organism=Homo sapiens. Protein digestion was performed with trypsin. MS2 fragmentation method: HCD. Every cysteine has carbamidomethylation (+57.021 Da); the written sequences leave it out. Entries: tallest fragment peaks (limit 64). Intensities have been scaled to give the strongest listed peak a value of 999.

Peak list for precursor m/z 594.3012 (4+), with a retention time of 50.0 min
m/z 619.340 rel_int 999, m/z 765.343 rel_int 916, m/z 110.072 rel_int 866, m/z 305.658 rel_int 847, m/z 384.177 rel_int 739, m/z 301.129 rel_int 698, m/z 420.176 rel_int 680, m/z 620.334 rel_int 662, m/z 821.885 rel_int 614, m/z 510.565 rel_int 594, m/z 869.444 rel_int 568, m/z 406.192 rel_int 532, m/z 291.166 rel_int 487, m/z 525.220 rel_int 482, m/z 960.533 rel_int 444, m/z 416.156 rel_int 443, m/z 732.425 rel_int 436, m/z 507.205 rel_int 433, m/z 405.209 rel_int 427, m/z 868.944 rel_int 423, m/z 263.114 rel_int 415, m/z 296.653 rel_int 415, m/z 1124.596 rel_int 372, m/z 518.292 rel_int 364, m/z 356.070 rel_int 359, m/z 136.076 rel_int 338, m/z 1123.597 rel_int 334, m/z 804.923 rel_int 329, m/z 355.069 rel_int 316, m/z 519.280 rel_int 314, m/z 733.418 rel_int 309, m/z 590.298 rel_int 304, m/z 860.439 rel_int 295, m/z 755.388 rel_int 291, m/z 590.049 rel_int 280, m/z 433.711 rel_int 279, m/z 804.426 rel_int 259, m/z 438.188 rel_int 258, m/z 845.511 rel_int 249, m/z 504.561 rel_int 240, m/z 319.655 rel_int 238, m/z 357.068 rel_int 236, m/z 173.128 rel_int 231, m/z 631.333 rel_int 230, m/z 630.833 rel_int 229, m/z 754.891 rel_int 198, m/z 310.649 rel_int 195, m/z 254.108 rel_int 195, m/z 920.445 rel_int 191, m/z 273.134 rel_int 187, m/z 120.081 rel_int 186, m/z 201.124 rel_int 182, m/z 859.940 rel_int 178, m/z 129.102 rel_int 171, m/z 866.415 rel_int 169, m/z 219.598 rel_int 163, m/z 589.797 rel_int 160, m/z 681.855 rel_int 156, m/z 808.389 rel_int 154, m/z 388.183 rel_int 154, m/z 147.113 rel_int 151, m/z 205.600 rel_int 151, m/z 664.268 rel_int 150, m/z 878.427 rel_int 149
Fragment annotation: 147.113 = y1 +K; 291.166 = y3 +GS; 405.209 = y4 +N; 518.292 = y5 +L; 619.340 = y6 +T; 732.425 = y7 +L; 845.511 = y8 +L; 960.533 = y9 +D; 1123.597 = y10 +Y; 630.833 = y11^2 +H; 754.891 = y13^2 +FT; 804.426 = y14^2 +V; 868.944 = y15^2 +E; 301.129 = b2 +HY; 438.188 = b3 +H; 219.598 = b3^2; 525.220 = b4 +S; 263.114 = b4^2; 319.655 = b5^2 +I; 384.177 = b6^2 +E; 866.415 = b7 +V; 433.711 = b7^2; 765.343 = b12^2; 510.565 = b12^3; 821.885 = b13^2 +L; 878.427 = b14^2 +L; 129.102 = y1-18; 388.183 = y4-17; 859.940 = y15-18^2; 860.439 = y15-17^2; 420.176 = b3-18; 507.205 = b4-18; 254.108 = b4-18^2; 310.649 = b5-18^2; 273.134 = a2; 589.797 = precursor-18^4; 590.049 = precursor-17^4; 173.128 = internal-SI-28; 201.124 = internal-SI; 416.156 = internal-HYD; 110.072 = imm(H); 120.081 = imm(F); 136.076 = imm(Y); 590.298 = precursor-17^4 13C; 631.333 = y11^2 13C; 755.388 = y13^2 13C; 804.923 = y14^2 13C; 869.444 = y15^2 13C; 1124.596 = y10 13C
Potential peptides:
* HYHSIEVFTHYDLLTLNGSK, 0.99
Formula: C109H160N28O32
Error: +0.1 ppm
Backbone bonds with an ion: 16 of 19
Organism: Homo sapiens
Neutral mass: 2373.176 Da
Stretches of unproven order: H1-Y2, F8-T9, G18-S19